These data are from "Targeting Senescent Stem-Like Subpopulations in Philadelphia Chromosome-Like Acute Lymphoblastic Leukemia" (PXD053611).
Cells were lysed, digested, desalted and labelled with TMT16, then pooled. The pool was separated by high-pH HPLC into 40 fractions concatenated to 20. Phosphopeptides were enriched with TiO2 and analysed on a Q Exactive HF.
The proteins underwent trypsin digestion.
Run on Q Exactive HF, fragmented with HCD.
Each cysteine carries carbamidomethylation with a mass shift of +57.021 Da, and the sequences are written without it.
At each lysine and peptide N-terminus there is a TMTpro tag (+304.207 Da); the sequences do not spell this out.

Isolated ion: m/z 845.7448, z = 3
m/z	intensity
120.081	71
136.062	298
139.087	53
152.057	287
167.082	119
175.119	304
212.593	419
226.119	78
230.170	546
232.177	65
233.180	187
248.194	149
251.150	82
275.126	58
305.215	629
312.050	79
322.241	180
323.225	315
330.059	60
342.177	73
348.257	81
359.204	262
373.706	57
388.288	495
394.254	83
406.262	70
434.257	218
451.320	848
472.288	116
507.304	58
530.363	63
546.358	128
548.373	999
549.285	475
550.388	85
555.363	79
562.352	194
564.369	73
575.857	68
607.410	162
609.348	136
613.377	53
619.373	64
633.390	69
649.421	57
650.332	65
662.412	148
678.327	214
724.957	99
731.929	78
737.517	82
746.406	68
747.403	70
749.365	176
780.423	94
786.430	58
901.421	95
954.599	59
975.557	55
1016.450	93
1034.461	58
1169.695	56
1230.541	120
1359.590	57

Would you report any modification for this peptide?
Yes, this peptide has phosphorylation on S5 and phosphorylation on T6.

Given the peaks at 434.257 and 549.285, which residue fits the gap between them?
Observed difference: 115.028. Matching residue: aspartate (D). Residue mass: 115.027.

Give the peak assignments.
451.32 y1 +K, 548.37 y2 +P, 555.36 y4^2+ +EK, 662.41 y6^2+ +VD, 434.26 b1 +E, 549.29 b2 +D, 678.33 b3 +E, 749.37 b4 +A, 530.36 y2-H2O, 546.36 y4-H2O^2+, 406.26 a1, 650.33 a3, 305.22 whole tag

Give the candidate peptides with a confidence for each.
* EDEAS(+79.97)T(+79.97)DVDEKPK, 99%

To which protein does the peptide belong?
Monocarboxylate transporter 1 (Slc16a1, P53986), residues 457 to 469.

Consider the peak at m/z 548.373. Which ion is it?
Identity of m/z 548.373: y2 - the last 2 residues (PK), charge 1+.

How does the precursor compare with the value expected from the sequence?
By calculation the m/z is 845.7410, which means an error of +4.5 ppm.